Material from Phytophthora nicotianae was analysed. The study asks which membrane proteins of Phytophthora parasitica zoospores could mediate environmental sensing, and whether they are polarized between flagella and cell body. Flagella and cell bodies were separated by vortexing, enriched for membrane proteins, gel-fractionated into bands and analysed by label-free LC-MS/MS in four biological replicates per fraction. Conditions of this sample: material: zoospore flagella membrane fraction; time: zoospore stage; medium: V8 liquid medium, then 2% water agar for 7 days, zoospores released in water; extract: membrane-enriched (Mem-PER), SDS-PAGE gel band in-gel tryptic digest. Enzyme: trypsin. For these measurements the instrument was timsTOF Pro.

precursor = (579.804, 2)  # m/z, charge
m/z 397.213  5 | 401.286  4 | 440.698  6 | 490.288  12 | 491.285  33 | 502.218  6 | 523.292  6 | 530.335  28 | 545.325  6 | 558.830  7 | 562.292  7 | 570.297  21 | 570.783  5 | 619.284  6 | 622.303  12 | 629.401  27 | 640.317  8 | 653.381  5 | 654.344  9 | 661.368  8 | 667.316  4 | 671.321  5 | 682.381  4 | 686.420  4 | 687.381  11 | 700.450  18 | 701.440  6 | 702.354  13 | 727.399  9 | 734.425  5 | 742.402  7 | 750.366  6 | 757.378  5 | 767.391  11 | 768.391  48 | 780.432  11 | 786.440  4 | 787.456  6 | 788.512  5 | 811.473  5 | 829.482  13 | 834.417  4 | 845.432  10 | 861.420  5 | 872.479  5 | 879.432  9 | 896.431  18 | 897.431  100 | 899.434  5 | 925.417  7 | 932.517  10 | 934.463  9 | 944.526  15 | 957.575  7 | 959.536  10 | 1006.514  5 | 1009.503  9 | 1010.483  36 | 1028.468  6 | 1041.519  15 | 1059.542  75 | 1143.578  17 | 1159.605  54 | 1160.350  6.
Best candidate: VN[Deamidated]DEAVELLR (99%)
PTMs: deamidation on N2
Elemental formula: C49H83N13O19
Theoretical neutral mass: 1157.5928 Da
Bonds covered: 7 of 9
Measured neutral mass: 1157.593 Da
Annotated peaks:
m/z 397.213  5 (unknown) | 401.286  4 (y3) | 440.698  6 (unknown) | 490.288  12 (unknown) | 491.285  33 (unknown) | 502.218  6 (unknown) | 523.292  6 (unknown) | 530.335  28 (y4) | 545.325  6 (unknown) | 558.830  7 (unknown) | 562.292  7 (unknown) | 570.297  21 (unknown) | 570.783  5 (unknown) | 619.284  6 (unknown) | 622.303  12 (unknown) | 629.401  27 (y5) | 640.317  8 (unknown) | 653.381  5 (unknown) | 654.344  9 (unknown) | 661.368  8 (unknown) | 667.316  4 (unknown) | 671.321  5 (unknown) | 682.381  4 (unknown) | 686.420  4 (unknown) | 687.381  11 (unknown) | 700.450  18 (y6) | 701.440  6 (unknown) | 702.354  13 (unknown) | 727.399  9 (unknown) | 734.425  5 (unknown) | 742.402  7 (unknown) | 750.366  6 (unknown) | 757.378  5 (unknown) | 767.391  11 (unknown) | 768.391  48 (unknown) | 780.432  11 (unknown) | 786.440  4 (unknown) | 787.456  6 (unknown) | 788.512  5 (unknown) | 811.473  5 (y7-H2O) | 829.482  13 (y7) | 834.417  4 (unknown) | 845.432  10 (unknown) | 861.420  5 (unknown) | 872.479  5 (unknown) | 879.432  9 (unknown) | 896.431  18 (unknown) | 897.431  100 (unknown) | 899.434  5 (unknown) | 925.417  7 (unknown) | 932.517  10 (unknown) | 934.463  9 (unknown) | 944.526  15 (y8) | 957.575  7 (unknown) | 959.536  10 (unknown) | 1006.514  5 (unknown) | 1009.503  9 (unknown) | 1010.483  36 (unknown) | 1028.468  6 (unknown) | 1041.519  15 (y9-H2O) | 1059.542  75 (y9) | 1143.578  17 (unknown) | 1159.605  54 (unknown) | 1160.350  6 (unknown).